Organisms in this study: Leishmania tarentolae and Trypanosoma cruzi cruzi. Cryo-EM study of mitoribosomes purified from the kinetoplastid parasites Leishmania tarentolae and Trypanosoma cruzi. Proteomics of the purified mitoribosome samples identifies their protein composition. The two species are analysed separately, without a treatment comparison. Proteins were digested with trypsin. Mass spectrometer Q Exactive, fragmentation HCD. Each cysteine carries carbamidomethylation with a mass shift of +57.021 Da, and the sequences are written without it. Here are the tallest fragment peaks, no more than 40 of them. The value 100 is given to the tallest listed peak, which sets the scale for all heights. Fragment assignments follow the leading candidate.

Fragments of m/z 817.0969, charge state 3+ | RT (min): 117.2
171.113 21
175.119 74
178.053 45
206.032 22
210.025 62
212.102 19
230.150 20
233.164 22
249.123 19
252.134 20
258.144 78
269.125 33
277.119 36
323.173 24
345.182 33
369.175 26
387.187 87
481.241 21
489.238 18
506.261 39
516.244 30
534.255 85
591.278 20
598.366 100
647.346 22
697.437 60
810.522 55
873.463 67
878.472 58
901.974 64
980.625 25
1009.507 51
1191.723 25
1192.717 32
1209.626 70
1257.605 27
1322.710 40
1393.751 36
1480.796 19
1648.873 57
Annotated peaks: 175.12: y1, 878.47: y8, 1009.51: y9, 1209.63: y11, 1322.71: y12, 1393.75: y13, 1480.80: y14, 1648.87: y16, 873.46: y17^2+, 901.97: y18^2+, 258.14: b3, 387.19: b4, 534.26: b5, 647.35: b6, 369.18: b4-18, 516.24: b5-18, 230.15: a3, 506.26: a5, 171.11: int GI, 249.12: int EF-28, 252.13: int GPP, 277.12: int EF, 323.17: int GPPA
Putative IDs:
1. SGIEFIGPPASAISLMGSKSESKR (prob. 99%)
Modifications: none; Formula: C106H177N29O35S; Precursor error: +0.2 ppm; Share of listed intensity explained: 63%; Backbone bonds with an ion: 13 of 23; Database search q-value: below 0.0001; Organism: Leishmania tarentolae; Neutral mass: 2448.269 Da; Order taken from the database: S1-I3, P9-A10, S14-L15, G17-K23